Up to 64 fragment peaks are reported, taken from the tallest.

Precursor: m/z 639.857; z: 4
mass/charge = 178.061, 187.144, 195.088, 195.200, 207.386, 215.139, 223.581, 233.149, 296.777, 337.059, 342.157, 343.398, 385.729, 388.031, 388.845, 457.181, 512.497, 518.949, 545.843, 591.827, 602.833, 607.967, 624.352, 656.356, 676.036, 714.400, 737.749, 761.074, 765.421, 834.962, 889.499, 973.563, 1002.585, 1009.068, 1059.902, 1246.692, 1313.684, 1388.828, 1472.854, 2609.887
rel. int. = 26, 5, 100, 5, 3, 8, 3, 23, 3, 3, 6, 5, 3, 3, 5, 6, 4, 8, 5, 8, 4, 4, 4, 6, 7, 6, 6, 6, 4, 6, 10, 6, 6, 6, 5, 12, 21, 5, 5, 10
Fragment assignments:
* 233.149 = y2 +TI
* 889.499 = y8
* 1002.585 = y9 +L
* 195.088 = b2 +GH
* 342.157 = b3 +F
* 457.181 = b4 +D
* 1313.684 = b12
* 518.949 = b14+++ +QL
* 676.036 = b18+++
* 215.139 = y2-H2O
* 385.729 = y7-H2O++
Possible identities: {"GHFDTLSKGELKQLLTKELANTI": 0.90}
Molecular formula: C114H190N30O36
Backbone bonds with an ion: 8 of 22
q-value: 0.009
Organism: Homo sapiens
Precursor neutral mass: 2555.399 Da

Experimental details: This one is from Homo sapiens. Recorded for this sample: material: lung tumor tissue; clinical group: non-small cell lung carcinoma; extract: MHC class I immunoprecipitation (W6/32), eluted peptides. Was there a digestion step? No, the peptides were measured without protease treatment. The measurements were made on orbitrap.